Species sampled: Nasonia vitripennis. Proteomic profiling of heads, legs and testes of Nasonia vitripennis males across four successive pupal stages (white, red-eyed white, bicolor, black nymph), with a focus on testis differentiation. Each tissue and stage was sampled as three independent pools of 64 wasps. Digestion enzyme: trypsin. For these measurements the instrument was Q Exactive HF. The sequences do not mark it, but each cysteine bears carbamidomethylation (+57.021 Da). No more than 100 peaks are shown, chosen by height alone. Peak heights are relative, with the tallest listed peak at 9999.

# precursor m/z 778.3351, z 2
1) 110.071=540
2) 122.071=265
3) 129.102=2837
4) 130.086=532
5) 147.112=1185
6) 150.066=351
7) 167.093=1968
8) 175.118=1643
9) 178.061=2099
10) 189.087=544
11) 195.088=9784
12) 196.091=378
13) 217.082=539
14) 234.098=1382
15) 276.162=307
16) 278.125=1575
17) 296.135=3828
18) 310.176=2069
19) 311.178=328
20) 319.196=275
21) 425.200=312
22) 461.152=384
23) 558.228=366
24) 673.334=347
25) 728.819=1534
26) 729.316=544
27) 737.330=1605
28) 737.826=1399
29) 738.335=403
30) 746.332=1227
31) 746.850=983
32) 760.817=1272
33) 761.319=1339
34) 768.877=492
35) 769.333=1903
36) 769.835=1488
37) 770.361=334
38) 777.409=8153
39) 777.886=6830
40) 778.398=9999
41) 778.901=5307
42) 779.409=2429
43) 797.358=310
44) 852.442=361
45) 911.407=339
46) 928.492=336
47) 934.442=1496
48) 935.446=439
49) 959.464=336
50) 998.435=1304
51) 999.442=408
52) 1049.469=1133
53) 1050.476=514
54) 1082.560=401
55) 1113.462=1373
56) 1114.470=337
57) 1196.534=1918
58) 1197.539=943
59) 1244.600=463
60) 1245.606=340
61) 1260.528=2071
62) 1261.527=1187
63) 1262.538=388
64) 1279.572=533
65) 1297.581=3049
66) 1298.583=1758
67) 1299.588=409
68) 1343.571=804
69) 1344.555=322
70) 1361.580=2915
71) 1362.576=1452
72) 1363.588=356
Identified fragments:
175.118 → y1
276.162 → y2
797.358 → y6
911.407 → y7
998.435 → y8
1113.462 → y9
1260.528 → y10
1361.580 → y11
195.088 → b2
296.135 → b3
558.228 → b5
934.442 → y8-CH4SO
1049.469 → y9-CH4SO
1196.534 → y10-CH4SO
1297.581 → y11-CH4SO
1343.571 → y11-H2O
1344.555 → y11-NH3
278.125 → b3-H2O
167.093 → a2
746.332 → prec-CH4SO++
769.333 → prec-H2O++
110.071 → H immonium
196.091 → b2 M+1
769.835 → prec-H2O++ M+1
935.446 → y8-CH4SO M+1
999.442 → y8 M+1
1050.476 → y9-CH4SO M+1
1114.470 → y9 M+1
1197.539 → y10-CH4SO M+1
1261.527 → y10 M+1
1262.538 → y10 M+2
1298.583 → y11-CH4SO M+1
1299.588 → y11-CH4SO M+2
1362.576 → y11 M+1
1363.588 → y11 M+2
Assignment: GHTFDSNCM(ox)TLTR (prob. 99%)
Modified residues: oxidation on M9
Elemental formula: C62H98N20O23S2
Theoretical neutral mass: 1554.6555 Da
Precursor mass error: +0.1 ppm
Intensity explained: 46%
Bond coverage: 8 of 12
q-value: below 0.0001
From protein: Fructose-1,6-bisphosphatase isozyme 2 (100114529, A0A7M7IPB6)